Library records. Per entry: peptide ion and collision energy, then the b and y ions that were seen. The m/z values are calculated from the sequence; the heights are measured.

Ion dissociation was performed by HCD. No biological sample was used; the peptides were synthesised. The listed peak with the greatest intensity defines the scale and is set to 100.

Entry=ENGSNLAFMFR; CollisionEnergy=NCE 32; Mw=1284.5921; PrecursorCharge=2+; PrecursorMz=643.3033
| m/z | Relative | label |
| --- | --- | --- |
| 671.333 | 100 | y5 |
| 600.296 | 67 | y4 |
| 1042.514 | 39 | y9 |
| 784.417 | 35 | y6 |
| 898.460 | 31 | y7 |
| 453.228 | 29 | y3 |
| 322.187 | 18 | y2 |
| 175.119 | 16 | y1 |
| 985.492 | 15 | y8 |
| 244.093 | 7 | b2 |
| 301.114 | 3 | b3 |
| 1156.557 | 1 | y10 |
| 502.189 | 1 | b5 |
| 388.146 | 1 | b4 |
| 615.273 | 1 | b6 |
END

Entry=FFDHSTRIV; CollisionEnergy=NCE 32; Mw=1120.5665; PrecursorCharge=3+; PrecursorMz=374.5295
| m/z | Relative | label |
| --- | --- | --- |
| 575.351 | 100 | y5 |
| 356.709 | 48 | y6 2+ |
| 488.319 | 21 | y4 |
| 712.410 | 19 | y6 |
| 414.222 | 19 | y7 2+ |
| 487.756 | 13 | y8 2+ |
| 827.437 | 7 | y7 |
| 118.086 | 5 | y1 |
| 387.271 | 5 | y3 |
| 231.170 | 2 | y2 |
| 446.209 | 1 | b7 2+ |
END

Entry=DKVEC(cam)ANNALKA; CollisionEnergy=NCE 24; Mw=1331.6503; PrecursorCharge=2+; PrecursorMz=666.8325
| m/z | Relative | label |
| --- | --- | --- |
| 1115.515 | 100 | b10 |
| 218.150 | 99 | y2 |
| 990.467 | 93 | y9 |
| 244.129 | 70 | b2 |
| 1089.536 | 68 | y10 |
| 343.198 | 62 | b3 |
| 609.319 | 52 | y11 2+ |
| 861.425 | 46 | y8 |
| 472.240 | 32 | b4 |
| 1002.431 | 31 | b9 |
| 501.719 | 27 | b9 2+ |
| 331.234 | 21 | y3 |
| 701.394 | 18 | y7 |
| 622.309 | 18 | b11 2+ |
| 630.357 | 14 | y6 |
| 632.271 | 13 | b5 |
| 466.201 | 11 | b8 2+ |
| 703.308 | 10 | b6 |
| 402.271 | 9 | y4 |
| 516.314 | 8 | y5 |
| 931.394 | 8 | b8 |
| 817.351 | 6 | b7 |
| 558.261 | 5 | b10 2+ |
| 545.271 | 3 | y10 2+ |
END

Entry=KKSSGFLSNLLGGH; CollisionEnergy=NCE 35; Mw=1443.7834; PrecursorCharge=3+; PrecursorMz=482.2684
| m/z | Relative | label |
| --- | --- | --- |
| 156.077 | 100 | y1 |
| 270.120 | 73 | y3 |
| 383.204 | 69 | y4 |
| 635.351 | 39 | b6 |
| 213.098 | 29 | y2 |
| 496.288 | 26 | y5 |
| 697.363 | 25 | y7 |
| 129.102 | 24 | b2 2+ |
| 610.331 | 17 | y6 |
| 748.435 | 11 | b7 |
| 949.510 | 10 | b9 |
| 835.467 | 7 | b8 |
| 257.197 | 6 | b2 |
| 374.721 | 6 | b7 2+ |
| 318.179 | 5 | b6 2+ |
| 488.283 | 4 | b5 |
| 810.447 | 3 | y8 |
| 475.259 | 3 | b9 2+ |
| 588.343 | 3 | b11 2+ |
| 531.801 | 3 | b10 2+ |
END